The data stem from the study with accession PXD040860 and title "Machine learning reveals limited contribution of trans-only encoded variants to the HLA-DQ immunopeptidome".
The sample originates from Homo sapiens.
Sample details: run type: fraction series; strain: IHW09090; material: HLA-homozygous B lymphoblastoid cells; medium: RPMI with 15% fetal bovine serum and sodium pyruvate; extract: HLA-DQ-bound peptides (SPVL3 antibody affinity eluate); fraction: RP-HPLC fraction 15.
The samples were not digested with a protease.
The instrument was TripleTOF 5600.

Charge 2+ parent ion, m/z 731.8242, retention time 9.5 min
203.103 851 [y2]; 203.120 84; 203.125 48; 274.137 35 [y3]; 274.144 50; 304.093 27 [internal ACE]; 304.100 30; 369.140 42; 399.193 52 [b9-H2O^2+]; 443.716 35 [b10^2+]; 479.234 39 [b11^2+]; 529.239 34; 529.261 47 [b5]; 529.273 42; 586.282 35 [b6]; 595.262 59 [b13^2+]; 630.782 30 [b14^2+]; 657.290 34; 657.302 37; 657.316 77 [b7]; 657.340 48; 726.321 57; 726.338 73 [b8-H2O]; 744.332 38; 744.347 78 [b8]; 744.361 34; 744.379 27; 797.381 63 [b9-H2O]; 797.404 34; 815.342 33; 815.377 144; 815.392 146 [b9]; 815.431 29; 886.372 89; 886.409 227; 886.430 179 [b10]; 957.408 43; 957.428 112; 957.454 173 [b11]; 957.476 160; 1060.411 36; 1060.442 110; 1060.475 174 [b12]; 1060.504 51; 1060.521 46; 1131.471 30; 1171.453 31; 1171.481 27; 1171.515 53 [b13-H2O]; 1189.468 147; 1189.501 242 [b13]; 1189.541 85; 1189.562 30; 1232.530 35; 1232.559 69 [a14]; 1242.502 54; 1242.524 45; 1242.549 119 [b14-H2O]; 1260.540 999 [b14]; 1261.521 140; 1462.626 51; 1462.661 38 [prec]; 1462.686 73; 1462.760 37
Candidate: KAEEAGASAAACEAPS - very high
Mass error: -4.6 ppm
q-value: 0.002
Measured neutral mass: 1461.634 Da